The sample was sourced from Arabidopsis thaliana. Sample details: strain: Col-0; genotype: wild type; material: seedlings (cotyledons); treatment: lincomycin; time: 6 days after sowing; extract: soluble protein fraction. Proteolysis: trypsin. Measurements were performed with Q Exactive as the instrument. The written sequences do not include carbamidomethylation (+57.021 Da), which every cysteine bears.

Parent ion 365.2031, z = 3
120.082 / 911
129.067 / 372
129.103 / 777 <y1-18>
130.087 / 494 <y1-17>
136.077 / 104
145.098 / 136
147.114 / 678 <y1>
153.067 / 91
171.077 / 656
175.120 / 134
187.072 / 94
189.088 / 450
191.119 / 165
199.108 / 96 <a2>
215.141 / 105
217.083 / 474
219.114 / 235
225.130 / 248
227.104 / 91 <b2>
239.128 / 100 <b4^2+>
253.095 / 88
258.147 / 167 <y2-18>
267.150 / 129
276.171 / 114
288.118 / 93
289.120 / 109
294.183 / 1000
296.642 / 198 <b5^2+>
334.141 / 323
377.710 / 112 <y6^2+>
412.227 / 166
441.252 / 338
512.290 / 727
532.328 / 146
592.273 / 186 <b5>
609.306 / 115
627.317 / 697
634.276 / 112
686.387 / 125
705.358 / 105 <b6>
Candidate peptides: {"PEIHDLIEK": "confident, 99%"}
Modified residues: none
Molecular formula: C49H80N12O16
Calculated monoisotopic mass: 1092.5815 Da
Error: +5.4 ppm
Matched intensity: 26%
Backbone bonds with an ion: 6 of 8
Termini: one end was not made by the enzyme